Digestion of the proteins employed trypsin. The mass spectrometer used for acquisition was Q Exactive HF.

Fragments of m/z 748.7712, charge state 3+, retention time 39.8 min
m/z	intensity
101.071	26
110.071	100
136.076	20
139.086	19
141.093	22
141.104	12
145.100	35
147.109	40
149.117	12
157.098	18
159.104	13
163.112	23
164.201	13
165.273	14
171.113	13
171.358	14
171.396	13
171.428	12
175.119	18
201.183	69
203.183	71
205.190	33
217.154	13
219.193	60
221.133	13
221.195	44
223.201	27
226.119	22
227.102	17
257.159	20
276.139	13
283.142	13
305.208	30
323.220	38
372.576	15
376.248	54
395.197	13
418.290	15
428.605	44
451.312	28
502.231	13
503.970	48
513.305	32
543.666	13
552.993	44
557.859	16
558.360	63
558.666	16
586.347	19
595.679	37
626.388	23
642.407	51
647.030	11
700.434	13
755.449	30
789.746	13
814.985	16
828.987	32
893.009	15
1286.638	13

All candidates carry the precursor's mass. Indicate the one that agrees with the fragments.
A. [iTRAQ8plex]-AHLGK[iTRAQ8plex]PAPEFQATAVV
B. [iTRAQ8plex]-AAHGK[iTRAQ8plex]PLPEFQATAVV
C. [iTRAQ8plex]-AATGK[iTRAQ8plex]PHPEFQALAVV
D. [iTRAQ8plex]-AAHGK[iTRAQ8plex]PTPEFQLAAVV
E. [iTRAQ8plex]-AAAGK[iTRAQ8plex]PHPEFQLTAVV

Select A ([iTRAQ8plex]-AHLGK[iTRAQ8plex]PAPEFQATAVV). Count the b and y ions that match: 10 for A, 6 for B, 2 for C, 2 for D and 2 for E.

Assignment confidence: 99%
Peak annotations: imm. Q = 101.071, imm. H = 110.071, y2 = 217.154, b2^2 = 257.159, b1 = 376.248, internal-PEFQ = 502.231, b2 = 513.305, b5^2 = 558.360, b3 = 626.388, b7^2 = 642.407, b9^2 = 755.449, b10^2 = 828.987, b11^2 = 893.009